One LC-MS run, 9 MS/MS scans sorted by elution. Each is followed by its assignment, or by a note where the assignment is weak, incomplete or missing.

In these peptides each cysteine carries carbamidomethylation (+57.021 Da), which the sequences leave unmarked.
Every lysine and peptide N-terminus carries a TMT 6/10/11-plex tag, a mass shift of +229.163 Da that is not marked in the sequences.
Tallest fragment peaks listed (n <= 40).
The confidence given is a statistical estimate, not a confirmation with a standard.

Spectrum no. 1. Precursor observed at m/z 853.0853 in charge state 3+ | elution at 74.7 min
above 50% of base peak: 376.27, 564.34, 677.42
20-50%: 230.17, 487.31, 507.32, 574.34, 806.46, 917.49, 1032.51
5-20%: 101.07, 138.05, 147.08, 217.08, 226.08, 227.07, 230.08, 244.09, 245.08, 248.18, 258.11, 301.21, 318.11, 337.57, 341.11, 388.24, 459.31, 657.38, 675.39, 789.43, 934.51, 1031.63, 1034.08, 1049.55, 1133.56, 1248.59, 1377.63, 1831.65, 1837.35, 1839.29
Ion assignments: y1 at 376.27, b1 at 301.21, b2 at 388.24, b3 at 487.31, b4 at 574.34, b5 at 675.39, b6 at 789.43, b7 at 917.49, b8 at 1032.51, b9 at 1133.56, b10 at 1248.59, b11 at 1377.63, b5-H2O at 657.38, a3 at 459.31, int. DT at 217.08, int. DE-H2O at 227.07, int. ND at 230.08, int. QD at 244.09, int. DE at 245.08, int. QE at 258.11, Q immonium at 101.07, intact tag at 230.17
ID: ASVSTNQDTDENDQELGM[Oxidation]K picked at isotope +1 [probable]
Chemical formula: C97[13C]8H172N26[15N]2O43S
Bonds covered: 12 of 18
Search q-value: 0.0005
Observed mass: 2556.234 Da (M+1 peak)
Order taken from the database: N12-M18

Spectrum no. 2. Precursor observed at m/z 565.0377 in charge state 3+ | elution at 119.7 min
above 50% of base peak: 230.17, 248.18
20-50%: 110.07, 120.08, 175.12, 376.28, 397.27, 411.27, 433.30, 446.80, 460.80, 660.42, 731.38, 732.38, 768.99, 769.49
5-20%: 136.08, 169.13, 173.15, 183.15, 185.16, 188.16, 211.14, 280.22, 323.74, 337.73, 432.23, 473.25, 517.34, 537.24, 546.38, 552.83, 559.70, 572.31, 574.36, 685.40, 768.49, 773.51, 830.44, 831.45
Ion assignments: y1 at 376.28, y2 at 433.30, y3 at 546.38, y4 at 660.42, y5 at 773.51, b2 2+ at 337.73, b3 2+ at 411.27, b4 2+ at 460.80, b5 2+ at 517.34, b6 2+ at 574.36, F immonium at 120.08, intact tag at 230.17
ID: KSFVLNLGK [secure]
Chemical formula: C71[13C]12H140N15[15N]3O18
Bonds covered: 7 of 8
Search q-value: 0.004
Observed mass: 1692.091 Da
Order taken from the database: K1-S2

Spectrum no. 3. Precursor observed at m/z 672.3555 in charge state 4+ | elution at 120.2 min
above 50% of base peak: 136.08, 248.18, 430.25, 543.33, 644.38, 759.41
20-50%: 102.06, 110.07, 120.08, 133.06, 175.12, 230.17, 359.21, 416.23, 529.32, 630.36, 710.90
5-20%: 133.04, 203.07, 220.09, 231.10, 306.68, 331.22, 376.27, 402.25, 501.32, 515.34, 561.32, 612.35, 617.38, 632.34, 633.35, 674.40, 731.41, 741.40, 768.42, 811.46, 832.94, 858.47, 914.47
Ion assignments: y1 at 175.12, y3 at 402.25, y4 at 515.34, b1 at 359.21, b2 at 416.23, b3 at 529.32, b4 at 630.36, b5 at 759.41, b6 at 858.47, b4-H2O at 612.35, b5-H2O at 741.40, a1 at 331.22, a3 at 501.32, a5 at 731.41, E immonium at 102.06, H immonium at 110.07, C(cam) immonium at 133.04, Y immonium at 136.08, intact tag at 230.17
ID: EGITEVYEDGVSHHLCLLRAR picked at isotope +3 [probable]
Chemical formula: C113[13C]4H188N33[15N]O36S
Bonds covered: 9 of 20
Observed mass: 2685.393 Da (M+3 peak)
Order taken from the database: Y7-L17, R19-A20

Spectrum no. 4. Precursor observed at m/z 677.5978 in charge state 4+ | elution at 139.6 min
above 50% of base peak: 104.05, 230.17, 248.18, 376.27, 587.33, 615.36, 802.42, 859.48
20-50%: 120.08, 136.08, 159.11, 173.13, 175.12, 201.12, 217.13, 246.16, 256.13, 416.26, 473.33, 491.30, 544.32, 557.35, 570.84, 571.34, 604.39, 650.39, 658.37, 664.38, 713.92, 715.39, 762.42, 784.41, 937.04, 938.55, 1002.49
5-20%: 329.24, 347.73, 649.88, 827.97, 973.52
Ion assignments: y1 at 175.12, y4 at 416.26, y5 at 544.32, y6 at 615.36, y7 at 762.42, y8 at 859.48, y9 at 973.52, b1 at 329.24, b4 at 587.33, b5 at 658.37, b6 at 715.39, b7 at 802.42, b7-H2O at 784.41, b9-H2O at 1002.49, int. SL-CO at 173.13, int. SL at 201.12, M immonium at 104.05, F immonium at 120.08, intact tag at 230.17
ID: VSNGAGSMSVSLVADENPFAQGALR picked at isotope +1 [secure]
Chemical formula: C112[13C]4H189N32[15N]O39S
Bonds covered: 12 of 24
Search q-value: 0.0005
Observed mass: 2706.362 Da (M+1 peak)
Order taken from the database: S2-G4, M8-E16, G22-L24

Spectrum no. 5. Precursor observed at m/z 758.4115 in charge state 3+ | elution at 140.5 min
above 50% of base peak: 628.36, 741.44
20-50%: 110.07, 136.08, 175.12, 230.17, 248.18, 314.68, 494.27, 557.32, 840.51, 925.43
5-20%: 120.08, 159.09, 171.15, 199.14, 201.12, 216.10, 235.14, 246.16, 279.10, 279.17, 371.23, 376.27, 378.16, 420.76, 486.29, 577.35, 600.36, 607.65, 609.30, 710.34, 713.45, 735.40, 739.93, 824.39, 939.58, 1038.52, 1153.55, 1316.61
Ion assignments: y1 at 175.12, b4 at 600.36, intact tag at 230.17
ID: GEIAVLEATVQNNQDERR picked at isotope +2 [uncertain]
Observed mass: 2272.213 Da (M+2 peak)

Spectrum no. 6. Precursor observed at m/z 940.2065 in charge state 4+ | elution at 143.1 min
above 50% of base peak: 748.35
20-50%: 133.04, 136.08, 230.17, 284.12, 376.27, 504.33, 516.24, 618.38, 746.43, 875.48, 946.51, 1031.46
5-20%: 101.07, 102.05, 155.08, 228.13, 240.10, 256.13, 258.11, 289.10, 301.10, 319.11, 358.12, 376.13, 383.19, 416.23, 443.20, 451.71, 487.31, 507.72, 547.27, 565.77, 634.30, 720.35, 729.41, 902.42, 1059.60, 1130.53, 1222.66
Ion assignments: y1 at 376.27, y2 at 504.33, y3 at 618.38, y4 at 746.43, y5 at 875.48, y6 at 946.51, y7 at 1059.60, y8 at 1222.66, b2 at 416.23, b3 at 547.27, b4 at 634.30, b5 at 748.35, b7 at 902.42, b8 at 1031.46, b9 at 1130.53, y2-NH3 at 487.31, y4-NH3 at 729.41, a5 at 720.35, int. PG at 155.08, int. LN at 228.13, int. QE-H2O at 240.10, int. QE at 258.11, int. PGE at 284.12, int. CQ at 289.10, int. CSA-H2O at 301.10, int. CSA at 319.11, int. CQS-H2O at 358.12, int. CQS at 376.13, int. PGEV at 383.19, Q immonium at 101.07, E immonium at 102.05, C(cam) immonium at 133.04, Y immonium at 136.08, intact tag at 230.17
ID: GEMSNPGEVCSALNLCQSLQEYLAEQNQK picked at isotope +2 [probable]; alternatively GEMSNPGEVCSALN[Deamidated]LCQSLQEYLAEQNQK picked at isotope +1 [outside chance]
Deamidation and a 13C precursor both add about 1 Da.
Chemical formula: C151[13C]8H257N41[15N]2O55S3
Bonds covered: 15 of 28
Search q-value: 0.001
Observed mass: 3756.797 Da (M+2 peak)
Order taken from the database: G1-E2, P6-G7, C10-E21

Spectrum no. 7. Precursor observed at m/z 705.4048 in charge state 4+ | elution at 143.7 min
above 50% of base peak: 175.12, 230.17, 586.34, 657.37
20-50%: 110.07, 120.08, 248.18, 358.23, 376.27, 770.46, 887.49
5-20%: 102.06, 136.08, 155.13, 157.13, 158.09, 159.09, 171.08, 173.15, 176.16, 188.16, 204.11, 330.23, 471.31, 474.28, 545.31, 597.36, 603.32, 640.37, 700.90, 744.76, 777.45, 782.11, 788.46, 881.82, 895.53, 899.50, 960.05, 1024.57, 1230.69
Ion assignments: y1 at 175.12, y3 at 474.28, y4 at 603.32, y6 2+ at 545.31, y8 2+ at 788.46, y10 2+ at 895.53, y10 3+ at 597.36, y11 2+ at 960.05, y11 3+ at 640.37, y12 2+ at 1024.57, y14 3+ at 744.76, y16 2+ at 1230.69, b1 at 358.23, b2 at 471.31, b3 at 586.34, b4 at 657.37, b5 at 770.46, b6 at 899.50, b14 3+ at 782.11, b16 3+ at 881.82, y1-NH3 at 158.09, a1 at 330.23, precursor-NH3 4+ at 700.90, E immonium at 102.06, W immonium at 159.09, intact tag at 230.17
ID: QLDAIEETIKEKEEWLR picked at isotope +1 [secure]
Chemical formula: C118[13C]12H212N27[15N]3O38
Bonds covered: 12 of 16
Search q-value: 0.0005
Observed mass: 2817.590 Da (M+1 peak)
Order taken from the database: T8-I9, K10-E11, K12-E13, W15-L16

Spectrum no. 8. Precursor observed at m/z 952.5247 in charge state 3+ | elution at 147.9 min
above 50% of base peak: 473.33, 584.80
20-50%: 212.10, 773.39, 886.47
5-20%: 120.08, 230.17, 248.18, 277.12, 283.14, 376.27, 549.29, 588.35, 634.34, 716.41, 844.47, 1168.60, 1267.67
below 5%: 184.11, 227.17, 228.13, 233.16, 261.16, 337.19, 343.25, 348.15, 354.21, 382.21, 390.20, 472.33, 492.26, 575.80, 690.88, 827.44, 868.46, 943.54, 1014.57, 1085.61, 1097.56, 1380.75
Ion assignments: y1 at 376.27, y2 at 473.33, y3 at 588.35, y4 at 716.41, y5 at 844.47, y6 at 943.54, y7 at 1014.57, y8 at 1085.61, b1 at 343.25, b5 at 773.39, b6 at 886.47, b8 at 1097.56, b9 at 1168.60, b10 at 1267.67, b11 at 1380.75, y5-NH3 at 827.44, b6-H2O at 868.46, int. PN-CO at 184.11, int. PN at 212.10, int. LL at 227.17, int. VQ at 228.13, int. LF-CO at 233.16, int. LF at 261.16, int. FE at 277.12, int. PNA at 283.14, int. FEA at 348.15, int. PNAV at 382.21, int. LFE at 390.20, F immonium at 120.08, intact tag at 230.17
ID: LEEGDLPNAVLLFEAAVQQDPK picked at isotope +1 [secure]
Chemical formula: C123[13C]8H210N28[15N]2O40
Bonds covered: 15 of 21
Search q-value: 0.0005
Observed mass: 2854.552 Da (M+1 peak)
Order taken from the database: E2-D5, P7-N8, L12-E14

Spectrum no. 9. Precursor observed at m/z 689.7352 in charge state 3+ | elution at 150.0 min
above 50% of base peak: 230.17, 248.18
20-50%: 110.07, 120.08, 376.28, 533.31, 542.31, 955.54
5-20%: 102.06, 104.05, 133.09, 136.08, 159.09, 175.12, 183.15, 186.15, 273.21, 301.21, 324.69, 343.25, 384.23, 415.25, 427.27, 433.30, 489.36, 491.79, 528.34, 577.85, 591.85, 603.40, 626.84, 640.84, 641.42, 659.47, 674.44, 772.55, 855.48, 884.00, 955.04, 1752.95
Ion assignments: y1 at 376.28, y2 at 433.30, y4 at 603.40, y5 at 674.44, y14 2+ at 884.00, b1 at 301.21, b2 at 415.25, b3 at 528.34, b4 at 641.42, a1 at 273.21, F immonium at 120.08, intact tag at 230.17
ID: ANLINNIFELAGLGK plus a sodium ion in place of a proton (+21.982 Da), site not determined [probable]
Observed mass: 2066.184 Da

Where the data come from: The sample was prepared from Mus musculus. Sample details: material: primary lung fibroblasts; tmt channels: control, hypoosmotic, hyperosmotic, low temperature, high temperature (duplicates) mixed in one run. Digestion was done with trypsin. Instrument = Q Exactive; fragmentation = HCD.